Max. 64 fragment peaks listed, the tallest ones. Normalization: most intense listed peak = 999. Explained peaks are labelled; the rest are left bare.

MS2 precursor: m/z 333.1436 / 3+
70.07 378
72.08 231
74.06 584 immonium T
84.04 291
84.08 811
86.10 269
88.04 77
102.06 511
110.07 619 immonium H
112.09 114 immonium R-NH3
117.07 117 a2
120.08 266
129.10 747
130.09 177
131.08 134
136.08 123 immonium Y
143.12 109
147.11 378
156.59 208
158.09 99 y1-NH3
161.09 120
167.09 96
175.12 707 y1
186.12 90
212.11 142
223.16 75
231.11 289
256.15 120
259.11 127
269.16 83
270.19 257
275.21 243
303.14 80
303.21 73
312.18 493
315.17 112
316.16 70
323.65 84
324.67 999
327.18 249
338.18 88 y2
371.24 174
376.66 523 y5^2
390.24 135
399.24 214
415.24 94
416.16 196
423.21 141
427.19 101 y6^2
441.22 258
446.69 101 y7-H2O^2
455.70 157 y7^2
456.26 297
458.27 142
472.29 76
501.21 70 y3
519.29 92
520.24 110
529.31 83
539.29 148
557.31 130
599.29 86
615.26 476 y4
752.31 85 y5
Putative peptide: SGTHNM[Dioxidation]YR, probable
PTMs: dioxidation on M6; Elemental formula: C39H60N14O15S; Theoretical neutral mass: 996.4083 Da; Precursor mass error: +0.6 ppm; Explained intensity: 27%; Protein: Large ribosomal subunit protein eL20 (RPL18A, Q02543); Position in protein: 88-95

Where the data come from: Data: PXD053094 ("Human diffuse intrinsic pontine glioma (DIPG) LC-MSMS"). Sample from Homo sapiens. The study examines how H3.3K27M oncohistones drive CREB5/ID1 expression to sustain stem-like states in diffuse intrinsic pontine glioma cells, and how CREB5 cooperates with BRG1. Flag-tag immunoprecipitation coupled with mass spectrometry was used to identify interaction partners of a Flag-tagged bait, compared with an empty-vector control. Sample details: material: anti-Flag immunoprecipitate from whole-cell lysate; extract: Flag affinity pull-down, SDS-PAGE gel bands. The digesting enzyme was trypsin. Mass spectrometer: Q Exactive HF. Fragmentation method: HCD.